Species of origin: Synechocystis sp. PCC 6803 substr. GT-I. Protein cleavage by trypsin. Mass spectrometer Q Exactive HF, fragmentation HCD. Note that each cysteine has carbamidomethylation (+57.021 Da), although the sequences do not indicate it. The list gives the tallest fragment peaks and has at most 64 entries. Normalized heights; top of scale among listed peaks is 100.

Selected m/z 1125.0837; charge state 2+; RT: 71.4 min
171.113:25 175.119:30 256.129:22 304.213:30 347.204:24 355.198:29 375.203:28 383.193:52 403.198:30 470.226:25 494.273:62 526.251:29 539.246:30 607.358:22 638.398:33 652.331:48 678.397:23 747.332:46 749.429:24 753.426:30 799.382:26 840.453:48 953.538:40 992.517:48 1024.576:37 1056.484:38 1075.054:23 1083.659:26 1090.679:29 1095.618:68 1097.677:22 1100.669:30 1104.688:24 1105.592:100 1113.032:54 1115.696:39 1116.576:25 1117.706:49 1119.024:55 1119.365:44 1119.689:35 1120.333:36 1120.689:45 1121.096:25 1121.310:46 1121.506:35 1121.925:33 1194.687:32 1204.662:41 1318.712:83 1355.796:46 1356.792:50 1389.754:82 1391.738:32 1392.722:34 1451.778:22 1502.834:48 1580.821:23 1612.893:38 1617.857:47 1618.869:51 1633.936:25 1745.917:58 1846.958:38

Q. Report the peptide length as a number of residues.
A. 22 amino acid residues.

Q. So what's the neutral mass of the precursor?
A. The neutral mass is 2248.153 Da, from (m/z − 1.00728) × 2.

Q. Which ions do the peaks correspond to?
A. 175.119 [y1 +R], 347.204 [y3 +TA], 494.273 [y4 +F], 607.358 [y5 +I], 678.397 [y6 +A], 749.429 [y7 +A], 992.517 [y9 +NE], 1105.592 [y10 +L], 1204.662 [y11 +V], 1318.712 [y12 +N], 1389.754 [y13 +A], 1502.834 [y14 +L], 1617.857 [y15 +D], 1745.917 [y17 +GA], 1846.958 [y18 +T], 256.129 [b3 +TPG], 403.198 [b4 +F], 747.332 [b8], 171.113 [a2], 375.203 [a4], 1116.576 [precursor-NH3++], 1618.869 [y15 13C]

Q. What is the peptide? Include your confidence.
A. {"TPGFTGADLANVLNEAAIFTAR": "very high, 99%"}

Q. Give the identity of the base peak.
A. The ion at m/z 1105.592 is y10, corresponding to the last 10 residues (LNEAAIFTAR), charge 1+.

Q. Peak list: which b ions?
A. b3, b4 and b8.

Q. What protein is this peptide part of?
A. ATP-dependent zinc metalloprotease FtsH 1 (ftsH1, P73179), residues 412 to 433.

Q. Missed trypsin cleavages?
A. No missed sites.